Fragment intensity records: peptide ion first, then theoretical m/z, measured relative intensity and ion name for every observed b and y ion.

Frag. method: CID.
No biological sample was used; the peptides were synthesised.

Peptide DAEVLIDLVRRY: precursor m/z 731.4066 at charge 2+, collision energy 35
316.114 | 10 "b3"; 338.182 | 3 "y2"; 411.235 | 2 "y6++"; 415.182 | 8 "b4"; 467.777 | 1 "y7++";
524.319 | 3 "y8++"; 528.266 | 10 "b5"; 573.853 | 24 "y9++"; 638.375 | 4 "y10++"; 640.870 | 17 "b11++";
641.350 | 19 "b6"; 673.893 | 100 "y11++"; 706.436 | 30 "y5"; 756.377 | 3 "b7"; 821.463 | 3 "y6";
934.547 | 1 "y7"; 1047.631 | 1 "y8"; 1124.631 | 4 "b10"

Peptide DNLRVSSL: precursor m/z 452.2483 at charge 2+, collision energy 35
132.102 | 12 "y1"; 219.134 | 72 "y2"; 230.077 | 42 "b2"; 306.166 | 23 "y3"; 337.713 | 2 "y6++";
343.161 | 19 "b3"; 386.701 | 32 "b7++"; 394.735 | 5 "y7++"; 405.234 | 38 "y4"; 499.262 | 56 "b4";
561.336 | 57 "y5"; 598.331 | 49 "b5"; 674.420 | 52 "y6"; 685.363 | 100 "b6"; 772.395 | 75 "b7"

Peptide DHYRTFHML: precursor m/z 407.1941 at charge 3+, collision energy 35
132.102 | 10 "y1"; 200.604 | 3 "y3++"; 208.582 | 2 "b3++"; 253.093 | 20 "b2"; 263.142 | 16 "y2";
286.632 | 5 "b4++"; 337.156 | 2 "b5++"; 400.201 | 8 "y3"; 416.156 | 2 "b3"; 479.220 | 100 "b7++";
484.245 | 38 "y7++"; 544.740 | 41 "b8++"; 547.270 | 1 "y4"; 552.774 | 5 "y8++"; 572.258 | 2 "b4";
648.317 | 2 "y5"; 820.374 | 4 "b6"; 957.433 | 1 "b7"

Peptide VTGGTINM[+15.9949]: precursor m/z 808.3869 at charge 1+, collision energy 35
280.096 | 52 "y2"; 393.180 | 20 "y3"; 416.214 | 2 "b5"; 494.228 | 14 "y4"; 529.298 | 66 "b6";
551.249 | 8 "y5"; 608.271 | 100 "y6"; 643.341 | 64 "b7"; 709.319 | 27 "y7"

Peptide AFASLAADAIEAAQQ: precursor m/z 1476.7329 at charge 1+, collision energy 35
490.266 | 1 "b5"; 561.303 | 3 "b6"; 632.340 | 5 "b7"; 659.336 | 3 "y6"; 730.373 | 4 "y7";
747.367 | 10 "b8"; 818.404 | 22 "b9"; 845.400 | 4 "y8"; 916.437 | 5 "y9"; 931.488 | 50 "b10";
987.474 | 4 "y10"; 1060.531 | 51 "b11"; 1100.558 | 3 "y11"; 1131.568 | 75 "b12"; 1187.590 | 4 "y12";
1202.605 | 100 "b13"; 1258.627 | 5 "y13"; 1330.664 | 63 "b14"

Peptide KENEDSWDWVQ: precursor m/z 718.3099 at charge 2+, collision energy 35
246.145 | 8 "y2"; 258.145 | 1 "b2"; 372.188 | 2 "b3"; 432.224 | 4 "y3"; 501.230 | 4 "b4";
547.251 | 6 "y4"; 595.741 | 11 "b9++"; 616.257 | 7 "b5"; 645.275 | 37 "b10++"; 703.289 | 8 "b6";
733.330 | 3 "y5"; 820.362 | 6 "y6"; 889.369 | 14 "b7"; 935.389 | 3 "y7"; 1004.396 | 15 "b8";
1064.432 | 2 "y8"; 1178.475 | 3 "y9"; 1190.475 | 25 "b9"; 1289.543 | 100 "b10"

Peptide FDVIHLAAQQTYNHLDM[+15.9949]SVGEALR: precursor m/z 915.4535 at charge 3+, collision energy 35
263.103 | 2 "b2"; 288.203 | 1 "y2"; 359.240 | 5 "y3"; 362.171 | 8 "b3"; 398.721 | 2 "b7++";
475.255 | 5 "b4"; 488.283 | 6 "y4"; 497.237 | 2 "y9++"; 498.269 | 3 "b9++"; 545.304 | 10 "y5";
562.298 | 2 "b10++"; 612.314 | 20 "b5"; 612.822 | 8 "b11++"; 622.309 | 12 "y11++"; 644.373 | 5 "y6";
679.330 | 10 "y12++"; 694.354 | 2 "b12++"; 725.398 | 30 "b6"; 731.405 | 10 "y7"; 751.375 | 13 "b13++";
760.862 | 6 "y13++"; 796.435 | 23 "b7"; 811.386 | 8 "y14++"; 819.905 | 9 "b14++"; 867.472 | 17 "b8";
875.415 | 13 "y15++"; 876.447 | 15 "b15++"; 878.440 | 24 "y8"; 933.960 | 7 "b16++"; 939.444 | 7 "y16++";
974.963 | 50 "y17++"; 993.467 | 24 "y9"; 995.531 | 9 "b9"; 1007.478 | 9 "b17++"; 1010.481 | 100 "y18++";
1050.994 | 7 "b18++"; 1067.023 | 70 "y19++"; 1100.528 | 6 "b19++"; 1106.551 | 16 "y10"; 1123.589 | 6 "b10";
1129.039 | 5 "b20++"; 1135.553 | 74 "y20++"; 1192.095 | 13 "y21++"; 1193.560 | 12 "b21++"; 1224.637 | 3 "b11";
1229.079 | 8 "b22++"; 1241.629 | 6 "y22++"; 1243.610 | 7 "y11"; 1285.621 | 8 "b23++"; 1299.142 | 2 "y23++";
1357.653 | 7 "y12"; 1387.700 | 2 "b12"; 1501.743 | 5 "b13"; 1520.716 | 2 "y13"